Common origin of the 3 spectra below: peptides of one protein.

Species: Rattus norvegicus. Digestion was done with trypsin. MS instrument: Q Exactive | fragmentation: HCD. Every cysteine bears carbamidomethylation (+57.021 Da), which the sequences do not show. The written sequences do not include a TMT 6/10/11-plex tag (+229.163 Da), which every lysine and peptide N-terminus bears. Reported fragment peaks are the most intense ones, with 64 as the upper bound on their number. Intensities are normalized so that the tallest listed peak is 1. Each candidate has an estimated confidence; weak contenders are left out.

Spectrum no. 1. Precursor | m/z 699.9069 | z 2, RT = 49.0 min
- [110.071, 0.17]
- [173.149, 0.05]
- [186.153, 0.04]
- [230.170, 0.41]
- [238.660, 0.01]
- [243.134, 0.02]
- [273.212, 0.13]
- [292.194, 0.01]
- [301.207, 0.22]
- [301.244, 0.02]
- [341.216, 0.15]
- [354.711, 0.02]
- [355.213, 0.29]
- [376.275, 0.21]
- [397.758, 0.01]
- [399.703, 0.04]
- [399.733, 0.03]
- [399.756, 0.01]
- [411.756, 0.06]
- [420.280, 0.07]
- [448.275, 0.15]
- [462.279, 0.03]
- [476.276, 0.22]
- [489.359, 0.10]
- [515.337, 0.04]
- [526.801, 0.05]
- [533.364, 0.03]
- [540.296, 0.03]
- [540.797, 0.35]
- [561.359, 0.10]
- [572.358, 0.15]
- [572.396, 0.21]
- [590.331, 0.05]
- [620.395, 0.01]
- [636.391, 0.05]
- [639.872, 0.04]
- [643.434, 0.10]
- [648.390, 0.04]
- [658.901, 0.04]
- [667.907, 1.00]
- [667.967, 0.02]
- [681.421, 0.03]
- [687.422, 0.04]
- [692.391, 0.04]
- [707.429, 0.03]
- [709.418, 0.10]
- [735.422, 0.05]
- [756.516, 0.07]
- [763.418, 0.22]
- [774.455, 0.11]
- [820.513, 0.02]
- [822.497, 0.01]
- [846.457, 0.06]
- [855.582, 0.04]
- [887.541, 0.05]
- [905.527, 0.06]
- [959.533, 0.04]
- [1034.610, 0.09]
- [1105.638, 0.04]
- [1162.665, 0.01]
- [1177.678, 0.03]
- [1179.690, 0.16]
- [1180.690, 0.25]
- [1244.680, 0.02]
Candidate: AFLSDM(+15.99)IK
Estimated confidence: 0.99
Explained peaks: 230.170 is whole tag, 273.212 is a1, 301.207 is b1, 376.275 is y1, 420.280 is a2, 448.275 is b2, 476.276 is y6^2, 489.359 is y2, 533.364 is a3, 540.797 is y7-H2O^2, 561.359 is b3, 572.396 is y3-CH4SO, 620.395 is a4, 636.391 is y3, 648.390 is b4, 667.907 is parent-CH4SO^2, 687.422 is y4-CH4SO, 735.422 is a5, 763.418 is b5, 774.455 is y5-CH4SO, 846.457 is b6-CH4SO, 887.541 is y6-CH4SO, 959.533 is b7-CH4SO, 1034.610 is y7-CH4SO
Likely also present: ALTGHLEEVVLAM(+15.99)LK (3+, m/z 700.08): 515.337 is b3, 572.358 is b4, 707.429 is y4, 709.418 is b5, 820.513 is y5, 822.497 is b6

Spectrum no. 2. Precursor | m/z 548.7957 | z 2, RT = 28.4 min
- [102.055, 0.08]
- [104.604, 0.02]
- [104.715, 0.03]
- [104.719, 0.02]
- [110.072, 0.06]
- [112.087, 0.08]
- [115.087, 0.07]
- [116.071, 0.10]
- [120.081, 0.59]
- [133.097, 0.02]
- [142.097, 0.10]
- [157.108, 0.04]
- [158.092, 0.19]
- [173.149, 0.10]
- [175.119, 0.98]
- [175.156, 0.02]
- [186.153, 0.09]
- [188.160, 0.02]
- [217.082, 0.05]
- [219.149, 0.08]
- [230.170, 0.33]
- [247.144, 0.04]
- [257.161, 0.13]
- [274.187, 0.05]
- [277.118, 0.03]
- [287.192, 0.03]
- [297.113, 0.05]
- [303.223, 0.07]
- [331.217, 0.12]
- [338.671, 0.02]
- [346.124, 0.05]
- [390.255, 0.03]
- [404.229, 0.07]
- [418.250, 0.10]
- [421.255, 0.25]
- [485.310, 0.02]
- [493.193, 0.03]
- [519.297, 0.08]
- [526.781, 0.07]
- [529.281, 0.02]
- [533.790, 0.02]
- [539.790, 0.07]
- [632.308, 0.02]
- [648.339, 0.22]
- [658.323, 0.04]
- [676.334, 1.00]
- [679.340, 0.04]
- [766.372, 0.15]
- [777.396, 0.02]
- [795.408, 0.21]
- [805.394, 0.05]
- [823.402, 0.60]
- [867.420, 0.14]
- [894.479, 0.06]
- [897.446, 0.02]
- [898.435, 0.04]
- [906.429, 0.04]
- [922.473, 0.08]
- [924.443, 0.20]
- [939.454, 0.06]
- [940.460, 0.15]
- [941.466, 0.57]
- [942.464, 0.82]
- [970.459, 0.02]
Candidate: TSEEFVR
Estimated confidence: 0.95
Explained peaks: 102.055 is imm E, 112.087 is imm R-NH3, 120.081 is imm F, 157.108 is y1-H2O, 158.092 is y1-NH3, 175.119 is y1, 217.082 is int SE, 219.149 is int FV-CO, 230.170 is whole tag, 247.144 is int FV, 257.161 is y2-NH3, 274.187 is y2, 277.118 is int EF, 303.223 is a1, 331.217 is b1, 346.124 is int SEE, 390.255 is a2, 404.229 is y3-NH3, 418.250 is b2, 421.255 is y3, 493.193 is int SEEF, 519.297 is a3, 529.281 is b3-H2O, 539.790 is parent-H2O^2, 648.339 is a4, 658.323 is b4-H2O, 676.334 is b4, 679.340 is y5, 766.372 is y6, 795.408 is a5, 805.394 is b5-H2O, 823.402 is b5, 894.479 is a6, 922.473 is b6

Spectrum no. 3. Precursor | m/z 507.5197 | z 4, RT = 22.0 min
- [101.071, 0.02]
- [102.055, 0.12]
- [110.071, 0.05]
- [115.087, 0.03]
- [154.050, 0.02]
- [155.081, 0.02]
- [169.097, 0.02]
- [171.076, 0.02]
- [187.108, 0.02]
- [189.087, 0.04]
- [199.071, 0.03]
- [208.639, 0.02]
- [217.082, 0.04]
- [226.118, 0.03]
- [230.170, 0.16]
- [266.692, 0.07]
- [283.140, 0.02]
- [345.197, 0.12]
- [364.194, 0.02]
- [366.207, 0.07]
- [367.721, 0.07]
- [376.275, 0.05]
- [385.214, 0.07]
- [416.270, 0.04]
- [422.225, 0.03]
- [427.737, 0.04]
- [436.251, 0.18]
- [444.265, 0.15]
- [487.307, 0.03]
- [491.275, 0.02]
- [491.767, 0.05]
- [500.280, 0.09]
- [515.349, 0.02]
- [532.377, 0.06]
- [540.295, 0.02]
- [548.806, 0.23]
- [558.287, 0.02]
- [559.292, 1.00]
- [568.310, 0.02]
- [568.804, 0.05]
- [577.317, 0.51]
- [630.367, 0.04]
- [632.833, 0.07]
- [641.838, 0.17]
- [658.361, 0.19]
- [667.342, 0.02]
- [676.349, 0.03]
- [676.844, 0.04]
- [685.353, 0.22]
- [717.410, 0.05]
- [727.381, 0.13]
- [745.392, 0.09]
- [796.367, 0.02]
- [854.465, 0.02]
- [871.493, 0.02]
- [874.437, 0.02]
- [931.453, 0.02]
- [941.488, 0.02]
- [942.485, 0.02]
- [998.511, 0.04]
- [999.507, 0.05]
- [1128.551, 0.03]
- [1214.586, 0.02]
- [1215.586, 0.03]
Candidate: DVDVSEGPQHSDRK
Estimated confidence: 0.99
Explained peaks: 101.071 is imm Q, 102.055 is imm E, 110.071 is imm H, 155.081 is int GP, 169.097 is int VS-H2O, 187.108 is int VS, 189.087 is int SE-CO, 199.071 is int SE-H2O, 217.082 is int SE, 226.118 is int PQ, 230.170 is whole tag, 266.692 is y2^2, 283.140 is int GPQ, 345.197 is b1, 366.207 is y7^3, 367.721 is y4^2, 376.275 is y1, 385.214 is y8^3, 416.270 is a2, 427.737 is y5-NH3^2, 436.251 is y5^2, 444.265 is b2, 491.275 is y6-H2O^2, 491.767 is y6-NH3^2, 500.280 is y6^2, 515.349 is y2-NH3, 532.377 is y2, 540.295 is y7-NH3^2, 548.806 is y7^2, 559.292 is b3, 568.310 is y8-H2O^2, 568.804 is y8-NH3^2, 577.317 is y8^2, 630.367 is a4, 632.833 is y9-H2O^2, 641.838 is y9^2, 658.361 is b4, 676.349 is y10-H2O^2, 676.844 is y10-NH3^2, 685.353 is y10^2, 717.410 is y4-NH3, 727.381 is b5-H2O, 745.392 is b5, 854.465 is y5-NH3, 871.493 is y5, 874.437 is b6, 931.453 is b7

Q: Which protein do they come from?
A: Lipopolysaccharide-responsive and beige-like anchor protein (Lrba, A0A0G2JYR4).